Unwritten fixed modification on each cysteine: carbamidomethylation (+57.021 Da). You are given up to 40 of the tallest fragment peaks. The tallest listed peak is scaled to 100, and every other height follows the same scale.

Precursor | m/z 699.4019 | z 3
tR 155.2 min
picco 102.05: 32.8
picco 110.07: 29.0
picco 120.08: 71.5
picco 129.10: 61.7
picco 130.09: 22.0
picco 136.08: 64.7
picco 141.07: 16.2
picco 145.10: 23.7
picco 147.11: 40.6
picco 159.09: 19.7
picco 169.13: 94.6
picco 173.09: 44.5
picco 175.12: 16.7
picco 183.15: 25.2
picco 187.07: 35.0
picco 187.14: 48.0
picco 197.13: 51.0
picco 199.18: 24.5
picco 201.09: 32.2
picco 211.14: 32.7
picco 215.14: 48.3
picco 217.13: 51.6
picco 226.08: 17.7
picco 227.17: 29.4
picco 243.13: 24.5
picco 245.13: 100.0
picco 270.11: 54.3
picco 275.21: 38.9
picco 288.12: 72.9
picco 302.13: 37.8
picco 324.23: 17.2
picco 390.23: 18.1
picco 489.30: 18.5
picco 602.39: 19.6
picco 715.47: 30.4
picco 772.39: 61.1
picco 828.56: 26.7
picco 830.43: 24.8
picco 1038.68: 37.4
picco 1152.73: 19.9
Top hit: ADTLTAELENPLILLVDKK
Confidence: confident, 99%
Formula: C94H162N22O31; Mass error: +3.0 ppm; Bond coverage: 11 of 18; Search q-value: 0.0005
What each peak is:
102.05,Imm-E
129.10,y1-H2O
130.09,y1-NH3
147.11,y1
187.07,b2
270.11,b3-H2O
275.21,y2
288.12,b3
302.13,internal-TAE
324.23,internal-PLI
390.23,y3
489.30,y4
602.39,y5
715.47,y6
828.56,y7
1038.68,y9
1152.73,y10

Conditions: Proteins were subjected to digestion with trypsin. Instrument = Q Exactive; fragmentation = HCD.